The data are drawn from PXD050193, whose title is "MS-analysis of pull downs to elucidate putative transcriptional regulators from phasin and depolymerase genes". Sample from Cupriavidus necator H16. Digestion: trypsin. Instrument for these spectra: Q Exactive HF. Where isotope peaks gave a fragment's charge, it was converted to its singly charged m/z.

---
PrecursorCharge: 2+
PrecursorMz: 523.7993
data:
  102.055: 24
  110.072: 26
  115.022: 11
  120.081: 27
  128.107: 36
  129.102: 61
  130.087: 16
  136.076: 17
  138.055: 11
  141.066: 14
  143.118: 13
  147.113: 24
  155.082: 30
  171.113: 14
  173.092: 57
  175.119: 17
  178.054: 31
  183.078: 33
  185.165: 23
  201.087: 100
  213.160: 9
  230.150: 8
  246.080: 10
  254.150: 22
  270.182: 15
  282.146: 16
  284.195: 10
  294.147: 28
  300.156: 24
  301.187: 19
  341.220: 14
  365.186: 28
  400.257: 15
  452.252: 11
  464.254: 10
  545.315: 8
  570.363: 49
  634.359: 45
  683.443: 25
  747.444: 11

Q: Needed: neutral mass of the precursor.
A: Mass (neutral) 1045.584 Da, computed as (m/z − 1.00728) × 2.

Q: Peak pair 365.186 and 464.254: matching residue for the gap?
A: Measured gap 99.068 versus residue mass 99.068: a match to valine (V).

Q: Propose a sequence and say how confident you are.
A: EAVLGLVAM[Oxidation]K
How sure: 99%

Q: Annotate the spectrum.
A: [(147.113, "y1"), (294.147, "y2"), (365.186, "y3"), (464.254, "y4"), (634.359, "y6"), (747.444, "y7"), (201.087, "b2"), (300.156, "b3"), (129.102, "y1-H2O"), (130.087, "y1-NH3"), (230.150, "y2-CH4SO"), (301.187, "y3-CH4SO"), (400.257, "y4-CH4SO"), (570.363, "y6-CH4SO"), (683.443, "y7-CH4SO"), (183.078, "b2-H2O"), (282.146, "b3-H2O"), (452.252, "b5-H2O"), (102.055, "a1"), (173.092, "a2"), (143.118, "int AV-CO"), (171.113, "int AV"), (185.165, "int VL-CO"), (213.160, "int VL"), (270.182, "int VLG"), (284.195, "int AVL"), (341.220, "int AVLG")]

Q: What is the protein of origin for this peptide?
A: Dihydrolipoyllysine-residue succinyltransferase component of 2-oxoglutarate dehydrogenase complex (sucB, P52993), residues 394 to 403.

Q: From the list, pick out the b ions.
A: b2 and b3.

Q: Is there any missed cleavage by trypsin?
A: Zero.